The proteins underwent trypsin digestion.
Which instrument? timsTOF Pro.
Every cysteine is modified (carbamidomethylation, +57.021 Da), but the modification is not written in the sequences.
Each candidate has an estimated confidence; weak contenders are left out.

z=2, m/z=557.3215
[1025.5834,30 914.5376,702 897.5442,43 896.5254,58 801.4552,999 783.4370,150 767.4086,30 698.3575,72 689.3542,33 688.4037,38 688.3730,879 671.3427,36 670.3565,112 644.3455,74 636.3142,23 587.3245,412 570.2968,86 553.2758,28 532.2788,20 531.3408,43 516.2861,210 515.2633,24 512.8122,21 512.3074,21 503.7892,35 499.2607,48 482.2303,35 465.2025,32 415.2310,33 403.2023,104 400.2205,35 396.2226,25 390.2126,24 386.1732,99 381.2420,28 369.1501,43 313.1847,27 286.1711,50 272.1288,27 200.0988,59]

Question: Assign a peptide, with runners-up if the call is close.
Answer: AQLLTALNNR (firm, 99%)

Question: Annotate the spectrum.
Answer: {"403.20": "y3", "516.29": "y4", "587.32": "y5", "688.37": "y6", "801.46": "y7", "914.54": "y8", "313.18": "b3", "386.17": "y3-NH3", "499.26": "y4-NH3", "570.30": "y5-NH3", "670.36": "y6-H2O", "671.34": "y6-NH3", "783.44": "y7-H2O", "896.53": "y8-H2O", "400.22": "int(TALN)"}

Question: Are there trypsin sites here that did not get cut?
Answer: None.